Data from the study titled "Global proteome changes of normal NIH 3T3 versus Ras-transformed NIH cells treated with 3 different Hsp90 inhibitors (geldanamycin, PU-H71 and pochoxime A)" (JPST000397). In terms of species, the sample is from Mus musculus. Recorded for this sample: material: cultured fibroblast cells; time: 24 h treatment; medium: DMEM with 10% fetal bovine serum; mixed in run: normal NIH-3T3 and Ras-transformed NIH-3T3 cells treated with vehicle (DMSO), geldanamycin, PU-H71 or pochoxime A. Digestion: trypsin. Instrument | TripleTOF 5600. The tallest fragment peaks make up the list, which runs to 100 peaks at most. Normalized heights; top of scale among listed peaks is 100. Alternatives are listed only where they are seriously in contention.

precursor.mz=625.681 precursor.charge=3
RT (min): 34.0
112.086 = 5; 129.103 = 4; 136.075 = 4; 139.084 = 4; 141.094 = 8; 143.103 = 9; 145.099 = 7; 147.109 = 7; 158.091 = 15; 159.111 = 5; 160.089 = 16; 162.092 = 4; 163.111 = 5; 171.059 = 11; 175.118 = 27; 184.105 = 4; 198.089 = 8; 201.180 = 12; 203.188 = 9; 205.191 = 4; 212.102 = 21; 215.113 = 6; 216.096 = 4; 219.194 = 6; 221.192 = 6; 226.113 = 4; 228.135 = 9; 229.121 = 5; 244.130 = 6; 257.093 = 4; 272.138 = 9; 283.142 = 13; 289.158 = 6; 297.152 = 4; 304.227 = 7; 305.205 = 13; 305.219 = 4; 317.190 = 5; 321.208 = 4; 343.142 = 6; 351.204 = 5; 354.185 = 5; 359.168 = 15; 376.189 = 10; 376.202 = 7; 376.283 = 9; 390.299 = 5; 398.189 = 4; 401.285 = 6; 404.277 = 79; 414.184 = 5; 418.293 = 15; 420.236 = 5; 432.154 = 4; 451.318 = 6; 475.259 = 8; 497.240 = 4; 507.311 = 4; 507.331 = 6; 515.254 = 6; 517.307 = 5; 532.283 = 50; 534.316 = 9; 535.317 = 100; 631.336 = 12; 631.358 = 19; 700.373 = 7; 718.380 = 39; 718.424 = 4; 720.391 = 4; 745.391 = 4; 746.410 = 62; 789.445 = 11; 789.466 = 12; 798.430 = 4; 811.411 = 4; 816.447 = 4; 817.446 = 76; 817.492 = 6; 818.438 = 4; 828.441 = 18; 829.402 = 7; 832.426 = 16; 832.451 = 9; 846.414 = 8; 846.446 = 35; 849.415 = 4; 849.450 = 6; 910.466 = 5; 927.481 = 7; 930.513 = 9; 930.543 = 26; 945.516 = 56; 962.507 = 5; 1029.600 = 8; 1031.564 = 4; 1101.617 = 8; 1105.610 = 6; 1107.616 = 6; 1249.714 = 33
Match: (itraq8)-VMPNAIVQSVGVSGGR (prob. 0.99)
Mods: an iTRAQ 8-plex tag on the N-terminus; Calculated monoisotopic mass: 1874.0351 Da; Intensity explained: 62%; Bonds covered: 13 of 15; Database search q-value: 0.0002; Precursor neutral mass: 1874.021 Da; Order not fixed by the main ion series: P3-N4
Peak labels: y1 +R = 175.118 | y3 +GG = 289.158 | y4 +S = 376.189 | y5 +V = 475.259 | y6 +G = 532.283 | y7 +V = 631.358 | y8 +S = 718.380 | y9 +Q = 846.446 | y10 +V = 945.516 | b1 +(itraq8)-V = 404.277 | b2 +M = 535.317 | b4 +PN = 746.410 | b5 +A = 817.446 | b6 +I = 930.543 | b7 +V = 1029.600 | y1-NH3 = 158.091 | y2-NH3 = 215.113 | y3-NH3 = 272.138 | y4-NH3 = 359.168 | y6-NH3 = 515.254 | y8-H2O = 700.373 | y9-H2O = 828.441 | y9-NH3 = 829.402 | y10-H2O = 927.481 | b2-H2O = 517.307 | a1 = 376.283 | a2 = 507.331 | int(PN-CO) = 184.105 | int(PN) = 212.102 | int(QS) = 216.096 | int(SVG) = 244.130 | int(MPN) = 343.142 | immonium R-NH3 = 112.086